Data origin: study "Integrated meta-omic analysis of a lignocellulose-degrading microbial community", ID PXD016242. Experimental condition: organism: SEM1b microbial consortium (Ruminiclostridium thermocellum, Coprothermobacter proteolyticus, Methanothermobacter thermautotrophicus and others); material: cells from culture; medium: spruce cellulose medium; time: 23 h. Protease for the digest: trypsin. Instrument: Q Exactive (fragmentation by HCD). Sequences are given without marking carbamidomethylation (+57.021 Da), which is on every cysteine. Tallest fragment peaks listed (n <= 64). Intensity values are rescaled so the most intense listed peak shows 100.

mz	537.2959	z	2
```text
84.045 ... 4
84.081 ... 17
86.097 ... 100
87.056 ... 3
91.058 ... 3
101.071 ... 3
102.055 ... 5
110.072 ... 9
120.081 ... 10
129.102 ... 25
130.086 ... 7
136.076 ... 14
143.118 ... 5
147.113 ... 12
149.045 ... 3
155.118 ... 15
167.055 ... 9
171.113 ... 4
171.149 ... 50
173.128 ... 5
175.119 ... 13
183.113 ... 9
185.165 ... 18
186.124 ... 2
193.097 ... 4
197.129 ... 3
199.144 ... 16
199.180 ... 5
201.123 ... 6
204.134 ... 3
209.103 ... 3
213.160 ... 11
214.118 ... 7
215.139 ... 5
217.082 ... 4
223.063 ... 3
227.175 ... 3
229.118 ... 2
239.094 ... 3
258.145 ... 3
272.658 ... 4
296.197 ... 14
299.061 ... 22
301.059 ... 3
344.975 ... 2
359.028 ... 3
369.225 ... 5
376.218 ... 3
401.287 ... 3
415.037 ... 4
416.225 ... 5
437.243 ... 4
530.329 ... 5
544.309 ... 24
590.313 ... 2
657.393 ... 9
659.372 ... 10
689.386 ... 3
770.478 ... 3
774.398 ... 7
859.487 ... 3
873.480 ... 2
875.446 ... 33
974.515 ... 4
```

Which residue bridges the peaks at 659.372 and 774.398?
The spacing comes out at 115.026. That corresponds to aspartate (D), residue mass 115.027.

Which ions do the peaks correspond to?
84.045  imm E-H2O
86.097  imm L/I
102.055  imm E
171.149  a2
175.119  y1
199.144  b2
401.287  y3
530.329  y4
659.372  y5
774.398  y6
875.446  y7
974.515  y8

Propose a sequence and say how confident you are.
VVTDEELLR (confident, 99%)

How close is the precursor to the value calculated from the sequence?
The calculated m/z is 537.2955, so the error is +0.8 ppm.

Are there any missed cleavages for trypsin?
It has none.

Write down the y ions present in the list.
y1, y3, y4, y5, y6, y7 and y8.